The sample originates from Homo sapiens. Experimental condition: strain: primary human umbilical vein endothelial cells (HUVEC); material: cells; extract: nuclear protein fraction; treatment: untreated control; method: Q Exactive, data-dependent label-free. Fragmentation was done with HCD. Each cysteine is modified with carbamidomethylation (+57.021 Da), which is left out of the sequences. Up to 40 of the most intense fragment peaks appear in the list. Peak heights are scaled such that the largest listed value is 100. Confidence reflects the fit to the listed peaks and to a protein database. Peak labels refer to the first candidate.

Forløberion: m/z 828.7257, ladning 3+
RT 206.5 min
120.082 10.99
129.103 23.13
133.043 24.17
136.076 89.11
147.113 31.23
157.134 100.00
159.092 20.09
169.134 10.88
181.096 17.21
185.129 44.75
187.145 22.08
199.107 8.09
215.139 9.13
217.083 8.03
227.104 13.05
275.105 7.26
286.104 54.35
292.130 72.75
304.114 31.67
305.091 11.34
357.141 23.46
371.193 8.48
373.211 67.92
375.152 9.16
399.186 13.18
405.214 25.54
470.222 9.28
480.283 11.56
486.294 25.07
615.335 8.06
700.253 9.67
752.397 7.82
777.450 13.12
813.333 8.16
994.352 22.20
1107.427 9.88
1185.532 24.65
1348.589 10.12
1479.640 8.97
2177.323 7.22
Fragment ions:
157.134  a2
136.076  imm. Y
292.130  int. YQ
373.211  y3
286.104  int. SDT-H2O
185.129  b2
304.114  int. SDT
147.113  y1
405.214  int. IYQ
486.294  y4
1185.532  y9
133.043  imm. C(cam)
129.103  y1-H2O
187.145  int. TI-CO
159.092  imm. W
227.104  int. PE
1348.589  y10
470.222  b5-H2O
375.152  int. ASDT
215.139  int. TI
1479.640  y11
199.107  int. PE-CO
615.335  y5
217.083  int. DT
752.397  y6
Call: LASDTIYQIMYSCWHELPEK 0.90
Modifications: only the fixed ones
Molecular formula: C112H166N26O34S2
Monoisotopic mass: 2483.1501 Da
Explained intensity: 80%
Backbone bonds with an ion: 9 of 19
Source protein: Cytoplasmic tyrosine-protein kinase BMX (BMX, P51813)
Precursor neutral mass: 2483.155 Da
Order not shown by the fragments: L1-A2, S3-I9, S12-W14, P18-E19